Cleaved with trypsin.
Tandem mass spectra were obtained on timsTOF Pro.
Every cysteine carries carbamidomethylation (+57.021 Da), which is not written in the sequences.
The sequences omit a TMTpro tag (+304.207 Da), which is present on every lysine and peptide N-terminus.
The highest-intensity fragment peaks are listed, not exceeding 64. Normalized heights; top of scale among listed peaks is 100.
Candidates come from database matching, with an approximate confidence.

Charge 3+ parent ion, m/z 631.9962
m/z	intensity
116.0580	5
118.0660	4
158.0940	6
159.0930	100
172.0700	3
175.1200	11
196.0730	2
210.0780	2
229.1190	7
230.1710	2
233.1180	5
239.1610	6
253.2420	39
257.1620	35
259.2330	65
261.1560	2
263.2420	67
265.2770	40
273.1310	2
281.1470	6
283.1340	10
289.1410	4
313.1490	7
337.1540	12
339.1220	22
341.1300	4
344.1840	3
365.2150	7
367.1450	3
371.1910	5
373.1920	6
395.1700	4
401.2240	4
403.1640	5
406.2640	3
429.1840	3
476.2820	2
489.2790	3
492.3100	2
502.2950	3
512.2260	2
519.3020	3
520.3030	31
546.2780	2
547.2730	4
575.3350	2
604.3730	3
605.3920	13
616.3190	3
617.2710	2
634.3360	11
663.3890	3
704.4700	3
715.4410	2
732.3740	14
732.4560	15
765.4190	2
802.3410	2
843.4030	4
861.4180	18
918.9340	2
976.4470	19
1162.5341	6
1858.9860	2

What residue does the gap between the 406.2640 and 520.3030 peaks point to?
For a gap of 114.0390, the match is asparagine (N), with residue mass 114.0429.

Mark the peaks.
{"158.09": "y1-NH3", "159.09": "imm(W)", "175.12": "y1", "406.26": "b1", "492.31": "a2", "502.30": "b2-H2O", "520.30": "b2", "546.28": "y4", "605.39": "a3", "715.44": "b4-NH3", "732.37": "y6", "732.46": "b4", "843.40": "y7-H2O", "861.42": "y7", "976.45": "y8", "1162.53": "y9"}

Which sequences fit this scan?
TNLVWDEVSGQWR
Conf.: 99%